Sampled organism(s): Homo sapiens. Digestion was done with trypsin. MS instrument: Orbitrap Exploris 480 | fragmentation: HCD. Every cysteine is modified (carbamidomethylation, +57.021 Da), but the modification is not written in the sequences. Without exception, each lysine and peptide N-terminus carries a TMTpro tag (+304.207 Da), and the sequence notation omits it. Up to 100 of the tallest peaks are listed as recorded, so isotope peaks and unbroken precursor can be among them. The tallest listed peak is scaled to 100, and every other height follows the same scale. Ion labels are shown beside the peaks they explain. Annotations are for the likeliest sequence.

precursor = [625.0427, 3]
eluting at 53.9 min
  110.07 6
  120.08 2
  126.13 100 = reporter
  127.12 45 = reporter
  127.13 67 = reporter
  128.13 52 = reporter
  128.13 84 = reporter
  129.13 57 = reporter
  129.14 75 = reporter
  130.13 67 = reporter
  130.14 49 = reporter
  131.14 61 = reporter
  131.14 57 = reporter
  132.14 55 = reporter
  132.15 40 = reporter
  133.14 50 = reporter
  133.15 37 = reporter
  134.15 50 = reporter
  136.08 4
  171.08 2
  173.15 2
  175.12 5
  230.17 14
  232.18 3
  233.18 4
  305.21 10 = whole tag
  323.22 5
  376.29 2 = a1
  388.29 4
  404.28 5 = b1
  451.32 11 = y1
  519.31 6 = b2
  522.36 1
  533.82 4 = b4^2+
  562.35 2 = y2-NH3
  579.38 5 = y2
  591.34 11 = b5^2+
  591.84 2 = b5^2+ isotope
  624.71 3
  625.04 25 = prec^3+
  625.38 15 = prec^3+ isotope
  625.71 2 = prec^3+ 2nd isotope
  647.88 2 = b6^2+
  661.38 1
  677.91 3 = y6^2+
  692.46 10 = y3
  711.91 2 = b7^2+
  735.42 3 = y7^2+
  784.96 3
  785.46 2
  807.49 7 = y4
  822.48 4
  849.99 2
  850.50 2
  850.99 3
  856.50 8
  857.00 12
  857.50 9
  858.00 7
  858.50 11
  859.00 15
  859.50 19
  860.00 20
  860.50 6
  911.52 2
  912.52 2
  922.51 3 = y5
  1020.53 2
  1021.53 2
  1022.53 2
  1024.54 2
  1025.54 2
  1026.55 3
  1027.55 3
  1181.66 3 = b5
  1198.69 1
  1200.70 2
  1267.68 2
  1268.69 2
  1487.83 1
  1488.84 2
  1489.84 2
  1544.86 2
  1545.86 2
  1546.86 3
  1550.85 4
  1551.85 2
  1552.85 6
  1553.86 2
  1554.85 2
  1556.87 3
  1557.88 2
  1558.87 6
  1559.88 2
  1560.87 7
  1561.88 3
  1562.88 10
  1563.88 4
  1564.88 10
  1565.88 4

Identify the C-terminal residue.
Lysine, i.e. K.

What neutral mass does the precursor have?
It comes to 1872.106 Da, via (m/z − 1.00728) × 3.

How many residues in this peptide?
It contains 8 residues.

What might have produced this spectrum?
1. VN[Deamidated]KDDIQK	0.99